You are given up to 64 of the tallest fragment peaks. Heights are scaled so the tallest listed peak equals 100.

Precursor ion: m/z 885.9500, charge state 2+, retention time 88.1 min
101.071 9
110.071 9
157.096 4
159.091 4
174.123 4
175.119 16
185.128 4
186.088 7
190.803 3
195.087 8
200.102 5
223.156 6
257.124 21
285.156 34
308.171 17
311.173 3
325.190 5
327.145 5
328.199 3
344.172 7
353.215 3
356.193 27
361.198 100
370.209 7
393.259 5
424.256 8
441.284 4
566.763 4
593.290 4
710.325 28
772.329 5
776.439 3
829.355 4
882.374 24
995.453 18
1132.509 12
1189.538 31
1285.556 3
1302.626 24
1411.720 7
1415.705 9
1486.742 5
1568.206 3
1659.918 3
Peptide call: VGQAILGHIGDAYDWR - secure
Mass error: +0.3 ppm; Matched intensity: 85%; Bonds covered: 11 of 15; Measured neutral mass: 1769.885 Da
Fragment ions: 361.198: y2; 285.156: b3; 1189.538: y10; 710.325: y5; 356.193: b4; 1302.626: y11; 882.374: y7; 257.124: GQA internal; 995.453: y8; 308.171: LGH internal; 175.119: y1; 1132.509: y9; 110.071: Imm-H; 101.071: Imm-Q; 1415.705: y12; 195.087: GH internal; 370.209: GQAI internal; 186.088: GQ internal; 344.172: y2-NH3; 200.102: QA internal; 1486.742: y13; 157.096: b2; 159.091: Imm-W; 566.763: y9++; 185.128: AI internal; 328.199: a4; 776.439: b8

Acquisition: The sample under study is from Haloferax volcanii. Experimental condition: material: cytoplasmic extract, nickel affinity eluate; extract: His6-tag co-affinity isolation, tryptic digest. Digestion protease: trypsin. The instrument was LTQ Orbitrap Velos, and the fragmentation method was HCD.